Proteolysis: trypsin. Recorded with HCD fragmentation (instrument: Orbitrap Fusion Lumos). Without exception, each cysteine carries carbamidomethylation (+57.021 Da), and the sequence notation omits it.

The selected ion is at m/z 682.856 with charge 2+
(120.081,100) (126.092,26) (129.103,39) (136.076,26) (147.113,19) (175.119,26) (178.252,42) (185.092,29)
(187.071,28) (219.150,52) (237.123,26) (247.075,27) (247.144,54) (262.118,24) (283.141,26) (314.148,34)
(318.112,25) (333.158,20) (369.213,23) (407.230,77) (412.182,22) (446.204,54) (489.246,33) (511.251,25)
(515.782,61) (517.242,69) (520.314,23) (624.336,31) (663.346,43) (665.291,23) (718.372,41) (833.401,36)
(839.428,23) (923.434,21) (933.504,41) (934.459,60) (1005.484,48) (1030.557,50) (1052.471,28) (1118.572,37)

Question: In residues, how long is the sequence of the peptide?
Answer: The peptide is 12 residues long.

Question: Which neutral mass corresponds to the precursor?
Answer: The value is 1363.697 Da, the product of (m/z − 1.00728) and 2.

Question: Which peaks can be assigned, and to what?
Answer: imm(F) (120.081); y1 (175.119); a2 (219.150); b2 (247.144); y6 (718.372); y7 (833.401); y8 (934.459); y9 (1005.484); y10 (1118.572)

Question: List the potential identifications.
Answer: VFLATN[+0.9840]SLDVER, probability 99%

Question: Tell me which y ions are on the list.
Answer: y1, y6, y7, y8, y9 and y10.

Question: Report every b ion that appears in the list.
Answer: b2.

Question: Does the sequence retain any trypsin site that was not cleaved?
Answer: Count: 0.